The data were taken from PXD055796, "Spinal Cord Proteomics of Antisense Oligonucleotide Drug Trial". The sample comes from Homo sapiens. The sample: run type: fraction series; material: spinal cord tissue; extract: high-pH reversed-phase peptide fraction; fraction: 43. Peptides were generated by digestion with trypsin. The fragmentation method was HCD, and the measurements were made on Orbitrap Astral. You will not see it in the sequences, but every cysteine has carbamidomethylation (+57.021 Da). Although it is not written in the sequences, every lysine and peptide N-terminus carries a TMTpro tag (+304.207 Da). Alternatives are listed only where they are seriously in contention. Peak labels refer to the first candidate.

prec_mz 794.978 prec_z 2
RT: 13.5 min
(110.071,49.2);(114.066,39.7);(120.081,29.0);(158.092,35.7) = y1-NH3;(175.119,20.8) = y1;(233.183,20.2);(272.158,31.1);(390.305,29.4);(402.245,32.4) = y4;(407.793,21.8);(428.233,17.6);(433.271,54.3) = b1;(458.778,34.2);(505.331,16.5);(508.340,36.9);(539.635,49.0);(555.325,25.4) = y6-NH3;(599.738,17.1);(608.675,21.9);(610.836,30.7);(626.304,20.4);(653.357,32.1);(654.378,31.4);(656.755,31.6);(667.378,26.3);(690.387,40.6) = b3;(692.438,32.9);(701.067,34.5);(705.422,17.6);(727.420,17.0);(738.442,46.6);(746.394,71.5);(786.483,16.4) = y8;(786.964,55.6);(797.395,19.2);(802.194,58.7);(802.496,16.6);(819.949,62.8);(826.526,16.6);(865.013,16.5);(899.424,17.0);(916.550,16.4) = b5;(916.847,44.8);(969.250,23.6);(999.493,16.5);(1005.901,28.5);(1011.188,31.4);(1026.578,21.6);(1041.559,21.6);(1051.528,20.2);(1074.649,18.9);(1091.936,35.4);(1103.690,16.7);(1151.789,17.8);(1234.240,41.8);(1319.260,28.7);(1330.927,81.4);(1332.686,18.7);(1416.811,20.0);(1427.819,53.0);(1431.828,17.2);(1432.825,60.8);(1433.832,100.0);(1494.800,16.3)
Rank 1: QWALLTGLVGAR, probability 90%
Molecular formula: C67[13C]7H122N18[15N]2O18 | Calculated mass: 1587.9422 Da | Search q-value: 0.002 | Protein: Spectrin beta chain, non-erythrocytic 4 (SPTBN4, Q9H254) | Residues: 516-527 | Species: Homo sapiens